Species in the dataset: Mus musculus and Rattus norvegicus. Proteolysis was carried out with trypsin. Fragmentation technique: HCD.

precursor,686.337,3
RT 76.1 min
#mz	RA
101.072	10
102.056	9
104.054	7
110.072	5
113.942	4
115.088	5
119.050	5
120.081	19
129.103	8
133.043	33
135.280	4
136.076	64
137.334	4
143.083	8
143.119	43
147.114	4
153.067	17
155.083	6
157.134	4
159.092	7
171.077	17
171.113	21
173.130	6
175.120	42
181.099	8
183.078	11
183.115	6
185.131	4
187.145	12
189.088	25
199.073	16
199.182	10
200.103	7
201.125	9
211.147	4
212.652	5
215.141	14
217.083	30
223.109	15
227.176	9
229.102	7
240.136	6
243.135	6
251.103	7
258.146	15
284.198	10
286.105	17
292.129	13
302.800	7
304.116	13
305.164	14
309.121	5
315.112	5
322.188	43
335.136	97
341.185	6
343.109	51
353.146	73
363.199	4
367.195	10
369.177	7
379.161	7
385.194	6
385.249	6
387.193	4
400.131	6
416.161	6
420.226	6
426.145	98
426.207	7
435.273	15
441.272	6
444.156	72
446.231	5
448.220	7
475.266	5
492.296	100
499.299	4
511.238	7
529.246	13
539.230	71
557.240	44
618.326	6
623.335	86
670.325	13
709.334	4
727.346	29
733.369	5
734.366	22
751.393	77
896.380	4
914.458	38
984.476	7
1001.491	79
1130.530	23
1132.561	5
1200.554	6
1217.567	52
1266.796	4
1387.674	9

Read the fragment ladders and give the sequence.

For precursor m/z 686.337 and charge 3+: neutral mass 2055.989 Da.

The y series goes from the C-terminus, and its starting value is water plus a proton (19.018):
y1 175.120: +156.102 = R
y2 322.188: +147.068 = F
y3 435.273: +113.085 = L/I
y4 492.296: +57.023 = G
y5 623.335: +131.039 = M
y6 751.393: +128.058 = Q
y7 914.458: +163.065 = Y
y8 1001.491: +87.033 = S
y9 1130.530: +129.039 = E
y10 1217.567: +87.037 = S
y12 1387.674: +170.107 = a gap that fits A + V, or G + L/I (order open)
Subtracting the last y ion from MH+: 669.32 = an unresolved gap

We read the b series from the N-terminus, starting from a proton (1.007):
b? 183.078: +182.071 = an unresolved gap
b? 343.109: +160.031 = C(+57.02)
b? 444.156: +101.047 = T
b? 557.240: +113.084 = L/I
b? 670.325: +113.085 = L/I
b? 727.346: +57.021 = G

The complement of y 1217.567 lies 113.09 from b 727.346: L/I

These singly charged ions give only part of the sequence: [gap 182.071]C[Carbamidomethyl]TLLGLSESYQMGLFR. Each L may be isoleucine.

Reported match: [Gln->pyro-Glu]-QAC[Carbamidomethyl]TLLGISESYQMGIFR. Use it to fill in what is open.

[Gln->pyro-Glu]-QA weighs 182.069, for the gap of 182.071.
Calculated mass 2055.976 Da; observed 2055.989 Da.

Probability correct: 0.99
Marked peaks: {"Imm-Q": 101.07, "Imm-E": 102.06, "Imm-M": 104.05, "Imm-F": 120.08, "Imm-C(cam)": 133.04, "Imm-Y": 136.08, "internal-LG-CO": 143.12, "a2": 155.08, "internal-LG": 171.11, "internal-IS-CO": 173.13, "y1": 175.12, "b2": 183.08, "internal-IS-H2O": 183.12, "internal-TL-CO": 187.15, "internal-SE-CO": 189.09, "internal-SE-H2O": 199.07, "internal-LL-CO": 199.18, "internal-IS": 201.13, "internal-TL": 215.14, "internal-SE": 217.08, "internal-SY-CO": 223.11, "internal-LL": 227.18, "internal-GIS-H2O": 240.14, "internal-SY": 251.10, "internal-GIS": 258.15, "internal-LLG": 284.20, "internal-SES-H2O": 286.11, "internal-YQ": 292.13, "internal-SES": 304.12, "y2-NH3": 305.16, "a3": 315.11, "y2": 322.19, "b3": 343.11, "internal-SYQ": 379.16, "a4": 416.16, "b4-H2O": 426.15, "y3": 435.27, "b4": 444.16, "y4-NH3": 475.27, "y4": 492.30, "a5": 529.25, "b5-H2O": 539.23, "b5": 557.24, "y5": 623.34, "b6": 670.33, "b7-H2O": 709.33, "b7": 727.35, "y6-NH3": 734.37, "y6": 751.39, "y7": 914.46, "y8": 1001.49, "y9": 1130.53, "y10": 1217.57, "y12": 1387.67}